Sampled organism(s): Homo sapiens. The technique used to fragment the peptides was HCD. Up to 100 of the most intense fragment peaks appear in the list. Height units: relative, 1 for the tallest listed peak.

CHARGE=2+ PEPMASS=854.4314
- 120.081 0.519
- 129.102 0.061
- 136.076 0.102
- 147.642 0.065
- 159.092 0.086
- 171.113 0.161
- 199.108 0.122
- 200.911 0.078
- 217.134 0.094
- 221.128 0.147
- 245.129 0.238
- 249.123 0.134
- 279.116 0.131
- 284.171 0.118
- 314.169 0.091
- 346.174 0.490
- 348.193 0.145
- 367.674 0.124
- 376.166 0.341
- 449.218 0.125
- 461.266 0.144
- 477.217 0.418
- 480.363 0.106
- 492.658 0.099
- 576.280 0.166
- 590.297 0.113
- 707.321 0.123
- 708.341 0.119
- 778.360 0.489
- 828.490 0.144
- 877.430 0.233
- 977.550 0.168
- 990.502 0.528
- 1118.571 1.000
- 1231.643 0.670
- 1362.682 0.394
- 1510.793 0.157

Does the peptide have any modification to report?
No, nothing to report.

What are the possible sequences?
1) TPFMLGALVAMYEHK, 99%

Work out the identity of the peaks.
120.081 (Imm-F) | 129.102 (y1-18) | 136.076 (Imm-Y) | 171.113 (a2) | 199.108 (b2) | 217.134 (internal PF-28) | 245.129 (internal PF) | 279.116 (internal FM) | 284.171 (y2) | 346.174 (b3) | 477.217 (b4) | 576.280 (y4) | 590.297 (b5) | 707.321 (y5) | 778.360 (y6) | 877.430 (y7) | 990.502 (y8) | 1118.571 (y10) | 1231.643 (y11) | 1362.682 (y12)

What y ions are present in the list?
y2, y4, y5, y6, y7, y8, y10, y11 and y12.